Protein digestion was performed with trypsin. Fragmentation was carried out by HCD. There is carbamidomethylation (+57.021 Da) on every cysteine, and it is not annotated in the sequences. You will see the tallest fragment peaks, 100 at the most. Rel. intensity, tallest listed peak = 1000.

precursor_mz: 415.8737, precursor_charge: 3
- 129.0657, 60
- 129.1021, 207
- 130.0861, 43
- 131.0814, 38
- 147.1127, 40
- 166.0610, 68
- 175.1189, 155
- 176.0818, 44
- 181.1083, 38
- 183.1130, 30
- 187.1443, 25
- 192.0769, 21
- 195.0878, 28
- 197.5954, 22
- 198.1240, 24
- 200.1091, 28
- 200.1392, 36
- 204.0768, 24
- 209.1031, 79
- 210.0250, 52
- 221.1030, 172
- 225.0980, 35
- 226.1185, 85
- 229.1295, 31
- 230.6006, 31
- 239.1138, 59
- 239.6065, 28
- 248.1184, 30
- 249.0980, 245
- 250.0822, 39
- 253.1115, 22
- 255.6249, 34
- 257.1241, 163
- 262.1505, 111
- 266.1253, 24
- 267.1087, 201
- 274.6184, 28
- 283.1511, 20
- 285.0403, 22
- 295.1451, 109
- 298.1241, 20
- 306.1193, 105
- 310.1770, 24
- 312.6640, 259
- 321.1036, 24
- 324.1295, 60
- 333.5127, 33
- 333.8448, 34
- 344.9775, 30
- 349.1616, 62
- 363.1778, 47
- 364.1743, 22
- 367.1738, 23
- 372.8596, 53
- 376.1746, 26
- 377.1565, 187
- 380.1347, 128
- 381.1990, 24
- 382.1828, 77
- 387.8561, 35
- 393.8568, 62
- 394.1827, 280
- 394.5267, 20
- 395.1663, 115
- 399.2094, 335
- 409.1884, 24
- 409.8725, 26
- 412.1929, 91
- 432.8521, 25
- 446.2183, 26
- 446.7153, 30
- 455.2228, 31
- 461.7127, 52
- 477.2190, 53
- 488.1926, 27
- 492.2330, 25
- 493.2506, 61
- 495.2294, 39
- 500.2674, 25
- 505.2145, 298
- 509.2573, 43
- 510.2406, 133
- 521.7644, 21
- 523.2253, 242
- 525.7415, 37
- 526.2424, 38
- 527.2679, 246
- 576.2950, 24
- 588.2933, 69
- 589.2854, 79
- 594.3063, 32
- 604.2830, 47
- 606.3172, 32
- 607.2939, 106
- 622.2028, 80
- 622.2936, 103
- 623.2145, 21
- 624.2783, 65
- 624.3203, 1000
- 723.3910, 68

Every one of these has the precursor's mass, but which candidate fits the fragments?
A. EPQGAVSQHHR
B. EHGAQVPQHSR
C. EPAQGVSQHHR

B: EHGAQVPQHSR. Ion matches (b and y): 1 for A, 13 for B and 1 for C.

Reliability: 99%
Assignments: 129.0657 = int GA; 175.1189 = y1; 195.0878 = int HG; 198.1240 = int PQ-CO; 200.1091 = y3++; 225.0980 = int HS; 226.1185 = int PQ; 239.1138 = a2; 249.0980 = b2-H2O; 253.1115 = b5-H2O++; 255.6249 = y4-NH3++; 257.1241 = int GAQ; 262.1505 = y2; 266.1253 = int QH; 267.1087 = b2; 306.1193 = b3-H2O; 312.6640 = y5++; 324.1295 = b3; 363.1778 = int PQH; 367.1738 = a4; 372.8596 = y10+++; 377.1565 = b4-H2O; 381.1990 = y3-H2O; 382.1828 = y3-NH3; 394.1827 = int HGAQ; 395.1663 = b4; 399.2094 = y3; 409.8725 = prec-H2O+++; 495.2294 = a5; 505.2145 = b5-H2O; 509.2573 = y4-H2O; 510.2406 = y4-NH3; 523.2253 = b5; 527.2679 = y4; 604.2830 = b6-H2O; 607.2939 = y5-NH3; 622.2936 = b6; 624.3203 = y5; 723.3910 = y6